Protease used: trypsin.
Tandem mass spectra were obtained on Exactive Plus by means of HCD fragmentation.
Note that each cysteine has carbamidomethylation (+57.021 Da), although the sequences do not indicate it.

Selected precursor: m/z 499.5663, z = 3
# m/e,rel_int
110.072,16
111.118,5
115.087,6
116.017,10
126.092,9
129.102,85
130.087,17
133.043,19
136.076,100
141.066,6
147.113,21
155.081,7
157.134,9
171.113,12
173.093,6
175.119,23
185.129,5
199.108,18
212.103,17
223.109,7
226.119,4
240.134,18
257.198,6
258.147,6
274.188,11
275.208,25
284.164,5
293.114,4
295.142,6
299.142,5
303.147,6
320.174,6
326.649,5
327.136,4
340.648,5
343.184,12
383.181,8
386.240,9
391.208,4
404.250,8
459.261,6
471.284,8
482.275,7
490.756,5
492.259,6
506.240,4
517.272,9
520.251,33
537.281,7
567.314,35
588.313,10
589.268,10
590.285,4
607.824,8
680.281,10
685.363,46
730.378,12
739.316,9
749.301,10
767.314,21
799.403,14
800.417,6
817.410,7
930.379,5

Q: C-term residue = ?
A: K (lysine).

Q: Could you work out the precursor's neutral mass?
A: It is 1495.677 Da, since (m/z − 1.00728) × 3 gives that value.

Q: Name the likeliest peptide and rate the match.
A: YRAECSYYEKK
Confidence: very strong

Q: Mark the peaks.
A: 136.076 = imm. Y, 129.102 = y1-H2O, 567.314 = y4, 520.251 = b4, 275.208 = y2, 767.314 = b6, 147.113 = y1, 133.043 = imm. C(cam), 240.134 = int. EK-H2O, 130.087 = y1-NH3, 799.403 = y6-H2O, 730.378 = y5, 680.281 = b5, 589.268 = y9++, 749.301 = b6-H2O, 386.240 = y3-H2O, 739.316 = a6, 404.250 = y3, 817.410 = y6, 257.198 = y2-H2O, 320.174 = b2, 303.147 = b2-NH3, 258.147 = int. EK, 492.259 = a4, 930.379 = b7, 340.648 = b5++, 299.142 = int. YY-CO, 284.164 = y4++, 391.208 = b3, 327.136 = int. YY, 293.114 = int. YE

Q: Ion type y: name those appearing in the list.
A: y1, y2, y3, y4, y5, y6 and y9.

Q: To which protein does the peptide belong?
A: Uncharacterized protein (Moth_2321, Q2RG31), residues 47 to 57 (other genes whose proteins hold it: 1).